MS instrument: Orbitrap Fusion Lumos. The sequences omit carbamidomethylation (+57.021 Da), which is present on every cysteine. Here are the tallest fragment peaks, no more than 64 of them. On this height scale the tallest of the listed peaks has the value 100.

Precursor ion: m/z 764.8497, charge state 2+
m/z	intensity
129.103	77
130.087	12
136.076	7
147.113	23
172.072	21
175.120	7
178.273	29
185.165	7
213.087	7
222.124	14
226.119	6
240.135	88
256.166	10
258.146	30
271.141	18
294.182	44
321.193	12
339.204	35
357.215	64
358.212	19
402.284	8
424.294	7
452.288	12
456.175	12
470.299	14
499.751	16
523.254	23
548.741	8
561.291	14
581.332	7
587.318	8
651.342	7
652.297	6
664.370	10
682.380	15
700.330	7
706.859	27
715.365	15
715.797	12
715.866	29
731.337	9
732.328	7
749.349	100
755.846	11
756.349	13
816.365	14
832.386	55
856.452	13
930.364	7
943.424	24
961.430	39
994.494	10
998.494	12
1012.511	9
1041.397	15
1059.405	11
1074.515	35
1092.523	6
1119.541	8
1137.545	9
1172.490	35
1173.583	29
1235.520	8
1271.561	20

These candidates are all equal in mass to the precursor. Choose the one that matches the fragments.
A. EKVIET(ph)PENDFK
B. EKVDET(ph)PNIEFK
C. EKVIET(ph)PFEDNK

Choose A, EKVIET(ph)PENDFK.

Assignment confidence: firm, 99%
Fragment matches:
y1: 147.11
y2: 294.18
y4: 523.25
y5: 652.30
y6: 749.35
y7: 930.36
y8: 1059.41
y9: 1172.49
y10: 1271.56
y11++: 700.33
b2: 258.15
b3: 357.22
b4: 470.30
b10: 1235.52
y1-H2O: 129.10
y1-NH3: 130.09
y6-H2O: 731.34
y6-NH3: 732.33
y7-H3PO4: 832.39
y8-H3PO4: 961.43
y8-H2O: 1041.40
y9-H3PO4: 1074.52
y10-H3PO4: 1173.58
y11-H3PO4++: 651.34
b2-H2O: 240.14
b3-H2O: 339.20
b4-H2O: 452.29
b5-H2O: 581.33
b6-H3PO4: 682.38
b10-H3PO4: 1137.55
prec-H3PO4++: 715.87
prec-H2O++: 755.85
internal-PEND: 456.18
b3 isotope: 358.21
prec-H2O++ isotope: 756.35